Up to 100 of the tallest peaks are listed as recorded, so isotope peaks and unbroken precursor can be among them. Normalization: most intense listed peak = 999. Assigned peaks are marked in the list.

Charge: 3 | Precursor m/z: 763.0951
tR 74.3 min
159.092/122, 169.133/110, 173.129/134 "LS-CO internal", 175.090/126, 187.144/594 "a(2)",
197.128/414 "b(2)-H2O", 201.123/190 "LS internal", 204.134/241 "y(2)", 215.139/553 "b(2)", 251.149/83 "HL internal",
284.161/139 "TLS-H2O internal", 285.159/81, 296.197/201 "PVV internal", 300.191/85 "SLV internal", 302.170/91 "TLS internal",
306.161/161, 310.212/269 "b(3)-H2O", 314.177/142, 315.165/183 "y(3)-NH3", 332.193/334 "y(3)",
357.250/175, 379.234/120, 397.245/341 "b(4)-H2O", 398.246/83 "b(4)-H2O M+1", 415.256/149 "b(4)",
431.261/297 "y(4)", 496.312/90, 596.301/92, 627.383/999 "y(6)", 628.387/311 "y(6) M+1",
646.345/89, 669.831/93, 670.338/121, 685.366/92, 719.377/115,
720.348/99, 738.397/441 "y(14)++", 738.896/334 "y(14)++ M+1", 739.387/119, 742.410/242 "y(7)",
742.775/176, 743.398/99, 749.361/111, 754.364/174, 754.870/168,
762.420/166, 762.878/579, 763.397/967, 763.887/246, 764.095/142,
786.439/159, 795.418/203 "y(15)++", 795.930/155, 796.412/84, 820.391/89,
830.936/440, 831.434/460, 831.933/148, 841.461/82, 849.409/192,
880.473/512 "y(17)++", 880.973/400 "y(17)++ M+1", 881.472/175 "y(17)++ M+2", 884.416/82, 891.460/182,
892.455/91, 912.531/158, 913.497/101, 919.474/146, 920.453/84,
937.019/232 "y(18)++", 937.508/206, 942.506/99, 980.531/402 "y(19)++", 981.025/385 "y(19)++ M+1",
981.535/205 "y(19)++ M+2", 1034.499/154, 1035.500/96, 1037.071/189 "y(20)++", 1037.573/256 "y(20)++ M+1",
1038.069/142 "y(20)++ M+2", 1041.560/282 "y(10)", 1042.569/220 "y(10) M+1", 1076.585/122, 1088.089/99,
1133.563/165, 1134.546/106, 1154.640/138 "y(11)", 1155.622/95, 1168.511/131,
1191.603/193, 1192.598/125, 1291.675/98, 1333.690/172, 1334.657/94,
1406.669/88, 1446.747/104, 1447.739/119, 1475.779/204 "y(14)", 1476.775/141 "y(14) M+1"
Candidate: ITLSLVANPSHLEAVDPVVQGK - confident, 99%
Theoretical neutral mass: 2286.2583 Da
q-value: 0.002
Peptide ends: one end was not made by the enzyme
Order not fixed by the main ion series: I1-T2, V6-A7, P9-H11, E13-V15, P17-V18, G21-K22

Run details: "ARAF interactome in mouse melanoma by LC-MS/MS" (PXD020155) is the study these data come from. Species: Mus musculus. Sample conditions: strain: NRAS-mutated mouse melanoma cells; material: cultured melanoma cells; medium: HAM F-12 with 10% fetal bovine serum; extract: anti-ARAF immunoprecipitation, on-bead tryptic digest. Digestion protease: trypsin. Instrument: Q Exactive HF-X; fragmentation: HCD.